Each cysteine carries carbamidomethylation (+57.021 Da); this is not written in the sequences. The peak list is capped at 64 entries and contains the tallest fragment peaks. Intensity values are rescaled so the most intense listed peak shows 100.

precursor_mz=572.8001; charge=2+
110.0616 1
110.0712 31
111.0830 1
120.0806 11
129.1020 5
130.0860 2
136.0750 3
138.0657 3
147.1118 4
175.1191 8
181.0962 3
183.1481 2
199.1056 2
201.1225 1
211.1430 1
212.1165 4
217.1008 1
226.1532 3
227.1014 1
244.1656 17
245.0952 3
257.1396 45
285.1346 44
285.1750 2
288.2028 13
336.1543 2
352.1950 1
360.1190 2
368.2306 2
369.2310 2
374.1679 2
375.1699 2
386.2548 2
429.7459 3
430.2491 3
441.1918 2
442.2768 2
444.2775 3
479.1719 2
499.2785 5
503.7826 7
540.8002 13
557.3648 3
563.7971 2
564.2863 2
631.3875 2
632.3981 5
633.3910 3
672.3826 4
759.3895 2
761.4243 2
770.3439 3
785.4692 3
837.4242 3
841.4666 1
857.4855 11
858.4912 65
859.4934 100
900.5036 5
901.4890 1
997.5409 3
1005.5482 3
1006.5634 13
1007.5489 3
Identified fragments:
129.1020 y1-H2O
130.0860 y1-NH3
147.1118 y1
181.0962 b2-CH4SO
217.1008 a2
226.1532 y2-H2O
244.1656 y2
245.0952 b2
360.1190 b3
444.2775 y4
499.2785 y9²⁺
540.8002 precursor-CH4SO²⁺
557.3648 y5
563.7971 precursor-H2O²⁺
564.2863 precursor-NH3²⁺
672.3826 y6
770.3439 b7-H2O
785.4692 y7
837.4242 b8-CH4SO
900.5036 y8
997.5409 y9
Peptide candidates:
1. M[+15.9949]PDIDISLPK | 35%
2. M[+15.9949]PDLDISLPK | 35%
3. M[+15.9949]PDIDLSLPK | 15%

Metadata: Sample species: Scophthalmus maximus. The sample: material: liver lipid droplets; time: 48 hours post-injection; treatment: PBS injection (control). The peptides come from proteins digested with trypsin. Fragment spectra were generated by HCD and measured on Q Exactive HF.